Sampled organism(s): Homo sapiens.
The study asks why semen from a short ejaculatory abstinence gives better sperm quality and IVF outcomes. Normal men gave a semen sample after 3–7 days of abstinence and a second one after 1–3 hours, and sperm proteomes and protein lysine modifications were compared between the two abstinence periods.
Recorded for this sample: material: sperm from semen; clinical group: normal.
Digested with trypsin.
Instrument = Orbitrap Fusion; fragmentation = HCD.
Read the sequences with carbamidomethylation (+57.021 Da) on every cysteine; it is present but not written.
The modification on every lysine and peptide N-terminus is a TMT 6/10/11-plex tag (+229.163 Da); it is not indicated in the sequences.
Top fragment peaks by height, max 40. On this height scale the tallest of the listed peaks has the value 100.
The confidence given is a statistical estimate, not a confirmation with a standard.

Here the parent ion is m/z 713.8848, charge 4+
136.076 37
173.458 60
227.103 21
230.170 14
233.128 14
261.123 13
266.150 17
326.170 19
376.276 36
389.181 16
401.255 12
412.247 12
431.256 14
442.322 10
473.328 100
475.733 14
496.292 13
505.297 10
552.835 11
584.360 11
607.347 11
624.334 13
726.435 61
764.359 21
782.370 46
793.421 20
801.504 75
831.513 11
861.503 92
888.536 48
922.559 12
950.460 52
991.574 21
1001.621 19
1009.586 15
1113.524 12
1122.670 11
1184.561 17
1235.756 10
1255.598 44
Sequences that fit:
1) TFCGSPAYAAPEVLQGIPYQPK, probability 90%
Mods: only the fixed ones
Molecular formula: C126[13C]8H204N28[15N]2O36S
Theoretical neutral mass: 2851.4984 Da
Share of listed intensity explained: 56%
Cleavages seen: 8 of 21
Source protein: Testis-specific serine/threonine-protein kinase 1 (TSSK1B, Q9BXA7)
Protein positions: 174-195
Assigned peaks: 376.276 is y1, 473.328 is y2, 861.503 is y5, 431.256 is y5^2, 782.370 is b5, 950.460 is b7, 1113.524 is b8, 1184.561 is b9, 1255.598 is b10, 584.360 is y3-NH3, 764.359 is b5-H2O, 227.103 is int(PE), 233.128 is int(PY-CO), 261.123 is int(PY), 326.170 is int(PEV), 389.181 is int(PYQ), 624.334 is int(PEVLQG), 136.076 is imm Y, 230.170 is cleaved tag